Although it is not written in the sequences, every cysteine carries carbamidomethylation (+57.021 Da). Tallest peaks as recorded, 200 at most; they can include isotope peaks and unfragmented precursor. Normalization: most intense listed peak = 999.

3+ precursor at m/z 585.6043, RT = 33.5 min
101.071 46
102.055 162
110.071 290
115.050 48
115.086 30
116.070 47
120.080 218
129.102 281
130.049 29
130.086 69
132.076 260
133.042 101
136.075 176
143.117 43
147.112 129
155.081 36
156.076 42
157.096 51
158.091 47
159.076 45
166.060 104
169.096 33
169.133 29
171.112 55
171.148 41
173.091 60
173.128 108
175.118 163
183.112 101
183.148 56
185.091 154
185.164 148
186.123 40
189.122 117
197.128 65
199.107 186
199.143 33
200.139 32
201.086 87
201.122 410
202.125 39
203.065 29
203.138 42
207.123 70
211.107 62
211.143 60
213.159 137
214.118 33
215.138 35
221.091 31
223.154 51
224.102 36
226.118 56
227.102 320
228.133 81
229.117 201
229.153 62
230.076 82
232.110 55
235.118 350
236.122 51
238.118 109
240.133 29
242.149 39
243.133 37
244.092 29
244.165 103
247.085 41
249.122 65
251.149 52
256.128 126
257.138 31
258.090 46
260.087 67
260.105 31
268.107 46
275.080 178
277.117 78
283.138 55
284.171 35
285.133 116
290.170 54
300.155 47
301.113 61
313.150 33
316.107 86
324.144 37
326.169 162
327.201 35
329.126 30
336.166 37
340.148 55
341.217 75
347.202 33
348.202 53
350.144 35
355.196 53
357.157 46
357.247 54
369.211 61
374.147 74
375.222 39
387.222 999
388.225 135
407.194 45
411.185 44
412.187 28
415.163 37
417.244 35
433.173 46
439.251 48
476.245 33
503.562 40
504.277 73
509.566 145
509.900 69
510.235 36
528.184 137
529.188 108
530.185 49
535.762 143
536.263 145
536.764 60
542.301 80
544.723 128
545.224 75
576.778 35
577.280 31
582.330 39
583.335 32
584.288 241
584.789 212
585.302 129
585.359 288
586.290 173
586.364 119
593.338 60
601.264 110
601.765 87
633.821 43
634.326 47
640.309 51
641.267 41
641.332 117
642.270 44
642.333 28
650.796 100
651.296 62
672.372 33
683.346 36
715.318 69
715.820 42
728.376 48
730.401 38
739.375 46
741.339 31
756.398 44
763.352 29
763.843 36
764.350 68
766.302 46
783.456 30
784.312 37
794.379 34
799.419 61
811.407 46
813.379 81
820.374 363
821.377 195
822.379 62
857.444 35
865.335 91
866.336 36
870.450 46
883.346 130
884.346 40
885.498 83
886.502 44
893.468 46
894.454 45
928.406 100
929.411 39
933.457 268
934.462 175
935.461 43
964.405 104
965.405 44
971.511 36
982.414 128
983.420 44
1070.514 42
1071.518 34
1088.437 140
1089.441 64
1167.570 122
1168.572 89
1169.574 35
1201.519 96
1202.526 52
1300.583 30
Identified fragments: y1+ +R (175.12) | y3+ +LE (417.24) | y4+ +S (504.28) | y5+ +H (641.33) | y7+ +GD (813.38) | y7++ (407.19) | y8+ +D (928.41) | y9+ +C (1088.44) | y9++ (544.72) | y10+ +L (1201.52) | y10++ (601.26) | y11+ +V (1300.58) | y11++ (650.80) | y12++ +E (715.32) | y13++ +P (763.84) | y13+++ (509.57) | b2+ +VE (229.12) | b3+ +P (326.17) | y1-NH3+ (158.09) | b2-H2O+ (211.11) | b5-H2O+ (536.26) | a2+ (201.12) | int(PEVL) (439.25) | immonium E (102.06) | immonium H (110.07) | immonium C(cam) (133.04) | a2+ M+1 (202.13) | y13+++ M+1 (509.90) | y13+++ M+2 (510.24) | y9++ M+1 (545.22) | y10++ M+1 (601.77) | y5+ M+1 (642.33) | y11++ M+1 (651.30) | y12++ M+1 (715.82) | y8+ M+1 (929.41) | y9+ M+1 (1089.44) | y10+ M+1 (1202.53)
Plausible peptides:
1. VEPEVLCDGDHSLER, 99%
PTMs: only the fixed ones; Error: -1.7 ppm; Intensity explained: 22%; Cleavages seen: 11 of 14; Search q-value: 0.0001; Protein match: Fructose-bisphosphate aldolase (LOC116288771, A0A6P8H7K2); Residues: 184-198; Observed mass: 1753.791 Da; Termini: one end was not made by the enzyme; Residues whose order the peaks leave open: V1-E2, G9-D10, L13-E14

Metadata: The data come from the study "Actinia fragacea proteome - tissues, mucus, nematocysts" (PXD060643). This sample is of Actinia fragacea origin. For digestion, trypsin was used. The measurements used Q Exactive HF as the mass spectrometer and HCD for fragmentation.